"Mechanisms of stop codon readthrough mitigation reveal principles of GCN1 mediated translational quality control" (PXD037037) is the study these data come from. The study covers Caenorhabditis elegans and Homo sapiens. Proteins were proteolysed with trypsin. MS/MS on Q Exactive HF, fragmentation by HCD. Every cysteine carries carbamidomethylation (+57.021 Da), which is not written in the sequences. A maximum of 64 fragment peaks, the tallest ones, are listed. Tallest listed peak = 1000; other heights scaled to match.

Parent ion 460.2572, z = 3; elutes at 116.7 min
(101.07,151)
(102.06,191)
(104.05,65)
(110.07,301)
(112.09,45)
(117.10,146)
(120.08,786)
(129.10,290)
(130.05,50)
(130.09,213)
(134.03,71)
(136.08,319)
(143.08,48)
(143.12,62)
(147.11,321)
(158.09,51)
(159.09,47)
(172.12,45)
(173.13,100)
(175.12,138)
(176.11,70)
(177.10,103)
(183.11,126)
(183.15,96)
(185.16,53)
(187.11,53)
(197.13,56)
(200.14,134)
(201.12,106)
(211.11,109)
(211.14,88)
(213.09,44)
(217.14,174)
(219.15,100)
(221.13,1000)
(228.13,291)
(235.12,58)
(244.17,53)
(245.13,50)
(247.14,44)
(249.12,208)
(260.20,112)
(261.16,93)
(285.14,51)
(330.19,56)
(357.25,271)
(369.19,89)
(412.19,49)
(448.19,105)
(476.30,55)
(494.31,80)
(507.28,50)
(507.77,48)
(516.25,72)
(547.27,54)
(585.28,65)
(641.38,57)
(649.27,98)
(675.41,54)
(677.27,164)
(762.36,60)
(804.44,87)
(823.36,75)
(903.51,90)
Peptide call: TFVQVYFHPLK [0.99]
Modified residues: none
Molecular formula: C69H99N15O15
Calculated monoisotopic mass: 1377.7445 Da
Intensity explained: 64%
Cleavages seen: 8 of 10
Protein: Sterol regulatory element-binding protein cleavage-activating protein (scp-1, Q18968)
Labelled peaks:
y1: 147.11
y2: 260.20
y3: 357.25
y4: 494.31
y5: 641.38
y6: 804.44
y7: 903.51
b2: 249.12
y1-H2O: 129.10
y1-NH3: 130.09
y4-H2O: 476.30
y8-NH3^2: 507.77
a2: 221.13
PL-CO internal: 183.15
VQ-CO internal: 200.14
PL internal: 211.14
FV-CO internal: 219.15
VQ internal: 228.13
FV internal: 247.14
FH internal: 285.14
YFH internal: 448.19
VYFH internal: 547.27
immonium Q: 101.07
immonium H: 110.07
immonium F: 120.08
immonium Y: 136.08